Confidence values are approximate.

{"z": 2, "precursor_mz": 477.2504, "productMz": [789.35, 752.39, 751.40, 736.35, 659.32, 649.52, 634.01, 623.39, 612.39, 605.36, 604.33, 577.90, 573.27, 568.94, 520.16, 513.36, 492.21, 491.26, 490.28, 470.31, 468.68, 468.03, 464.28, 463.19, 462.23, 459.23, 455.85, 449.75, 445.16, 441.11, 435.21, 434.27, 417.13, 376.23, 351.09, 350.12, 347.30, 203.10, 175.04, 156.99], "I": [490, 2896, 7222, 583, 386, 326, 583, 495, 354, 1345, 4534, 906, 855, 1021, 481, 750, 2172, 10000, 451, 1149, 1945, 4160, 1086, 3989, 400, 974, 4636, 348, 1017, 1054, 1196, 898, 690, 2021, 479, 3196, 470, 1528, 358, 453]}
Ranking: {"SDFLGSSIK": "secure"}
Chemical formula: C42H68N10O15
Calculated mass: 952.4866 Da
Mass error: -0.3 ppm
Backbone bonds with an ion: 5 of 8
Measured neutral mass: 952.486 Da
Peak identities: 175.04 (a2), 203.10 (b2), 347.30 (y3), 350.12 (b3), 351.09 (b3 13C), 376.23 (y7²⁺), 417.13 (y4-NH3), 434.27 (y4), 435.21 (a4), 445.16 (b4-H2O), 463.19 (b4), 464.28 (b4 13C), 468.03 (precursor-H2O²⁺), 491.26 (y5), 492.21 (y5 13C), 520.16 (b5), 604.33 (y6), 605.36 (y6 13C), 751.40 (y7), 752.39 (y7 13C), 789.35 (b8-H2O)

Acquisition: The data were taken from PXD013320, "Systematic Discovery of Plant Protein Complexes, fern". Sample species: Ceratopteris richardii. Experimental condition: run type: fraction series; material: frond extract; extract: native extract, size exclusion chromatography. Digested with trypsin. The mass spectrometer was Orbitrap Fusion. Fragment masses are of low resolution, good to about 0.5 m/z.